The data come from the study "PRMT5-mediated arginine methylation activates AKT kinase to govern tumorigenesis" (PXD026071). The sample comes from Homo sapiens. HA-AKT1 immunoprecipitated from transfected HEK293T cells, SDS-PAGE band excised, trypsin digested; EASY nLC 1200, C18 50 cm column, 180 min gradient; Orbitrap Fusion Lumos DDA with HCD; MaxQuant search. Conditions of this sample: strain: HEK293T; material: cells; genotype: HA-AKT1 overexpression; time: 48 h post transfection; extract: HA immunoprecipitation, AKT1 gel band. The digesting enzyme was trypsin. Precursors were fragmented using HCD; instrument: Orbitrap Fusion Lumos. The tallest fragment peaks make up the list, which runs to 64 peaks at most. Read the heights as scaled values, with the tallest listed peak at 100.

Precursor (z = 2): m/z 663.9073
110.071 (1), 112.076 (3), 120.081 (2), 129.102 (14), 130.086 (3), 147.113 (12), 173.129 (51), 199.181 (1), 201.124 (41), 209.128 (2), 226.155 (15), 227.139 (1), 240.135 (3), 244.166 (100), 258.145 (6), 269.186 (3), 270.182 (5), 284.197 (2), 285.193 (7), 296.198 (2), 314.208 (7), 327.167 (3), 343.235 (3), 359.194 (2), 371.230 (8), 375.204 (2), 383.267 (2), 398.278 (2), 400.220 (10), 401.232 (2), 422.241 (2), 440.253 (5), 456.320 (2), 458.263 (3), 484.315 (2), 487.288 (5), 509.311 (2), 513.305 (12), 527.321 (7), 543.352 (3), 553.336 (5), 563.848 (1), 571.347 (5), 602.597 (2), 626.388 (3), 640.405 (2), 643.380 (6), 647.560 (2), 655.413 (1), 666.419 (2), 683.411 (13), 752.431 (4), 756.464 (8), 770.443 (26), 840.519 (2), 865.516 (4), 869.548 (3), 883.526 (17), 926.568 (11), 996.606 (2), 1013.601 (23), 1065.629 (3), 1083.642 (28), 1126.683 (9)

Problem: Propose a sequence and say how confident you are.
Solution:
1. SLLSGLLK(fo)KDPK (90%)

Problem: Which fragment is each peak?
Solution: y1-H2O = 129.10, y1-NH3 = 130.09, y1 = 147.11, a2 = 173.13, b2 = 201.12, y2-H2O = 226.16, y2-NH3 = 227.14, int LSG-H2O = 240.14, y2 = 244.17, int LSG = 258.15, int LK(fo) = 270.18, int GLL = 284.20, int K(fo)K = 285.19, b3-H2O = 296.20, b3 = 314.21, y3 = 359.19, int LLSG = 371.23, int LLK(fo) = 383.27, int LK(fo)K = 398.28, int K(fo)KD = 400.22, b5-H2O = 440.25, b5 = 458.26, y4 = 487.29, int LK(fo)KD = 513.31, a6 = 543.35, b6-H2O = 553.34, y10²⁺ = 563.85, b6 = 571.35, y5 = 643.38, b7-H2O = 666.42, y6 = 756.46, b8 = 840.52, y7 = 869.55, y8 = 926.57, y9 = 1013.60, b10-H2O = 1065.63, b10 = 1083.64, y10 = 1126.68

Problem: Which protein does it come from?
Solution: RAC-alpha serine/threonine-protein kinase (AKT1, P31749), residues 378 to 389.